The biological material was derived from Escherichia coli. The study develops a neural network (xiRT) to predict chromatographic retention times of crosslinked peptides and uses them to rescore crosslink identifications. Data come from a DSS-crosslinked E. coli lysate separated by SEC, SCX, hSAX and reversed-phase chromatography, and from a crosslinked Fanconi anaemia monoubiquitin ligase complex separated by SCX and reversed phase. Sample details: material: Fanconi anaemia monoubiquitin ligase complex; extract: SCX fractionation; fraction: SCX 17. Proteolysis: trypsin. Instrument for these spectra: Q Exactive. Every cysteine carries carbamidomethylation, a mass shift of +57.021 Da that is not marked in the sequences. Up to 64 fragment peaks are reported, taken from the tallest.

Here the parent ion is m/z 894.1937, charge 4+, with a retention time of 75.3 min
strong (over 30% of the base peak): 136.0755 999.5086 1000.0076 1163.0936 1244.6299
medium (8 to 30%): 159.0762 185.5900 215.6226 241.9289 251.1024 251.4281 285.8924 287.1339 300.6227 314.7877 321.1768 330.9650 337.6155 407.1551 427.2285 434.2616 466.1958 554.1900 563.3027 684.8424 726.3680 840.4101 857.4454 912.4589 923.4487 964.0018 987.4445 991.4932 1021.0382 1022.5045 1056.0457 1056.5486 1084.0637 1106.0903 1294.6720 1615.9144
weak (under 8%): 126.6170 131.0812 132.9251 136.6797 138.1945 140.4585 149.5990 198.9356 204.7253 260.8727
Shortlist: {"SAQINNIRPEFDREIVDIVDYVM[+15.9949]NYEISSK": "90%"}
Modifications: oxidation on M23
Theoretical neutral mass: 3572.7457 Da
Precursor error: -0.0 ppm
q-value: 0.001
Protein's organism: Escherichia coli
Residues whose order the peaks leave open: S1-A2, I4-D17, V19-D20, S28-K30
Labelled peaks:
* 321.1768 = y3
* 434.2616 = y4
* 563.3027 = y5
* 726.3680 = y6
* 840.4101 = y7
* 987.4445 = y8
* 159.0762 = b2
* 287.1339 = b3
* 999.5086 = b17²⁺
* 1056.0457 = b18²⁺
* 1163.0936 = b20²⁺
* 1244.6299 = b21²⁺
* 923.4487 = y8-CH4SO
* 131.0812 = a2
* 407.1551 = internal-NYE
* 427.2285 = internal-AQIN
* 554.1900 = internal-M[+15.9949]NYE
* 136.0755 = imm Y
* 1000.0076 = b17²⁺ 13C
* 1056.5486 = b18²⁺ 13C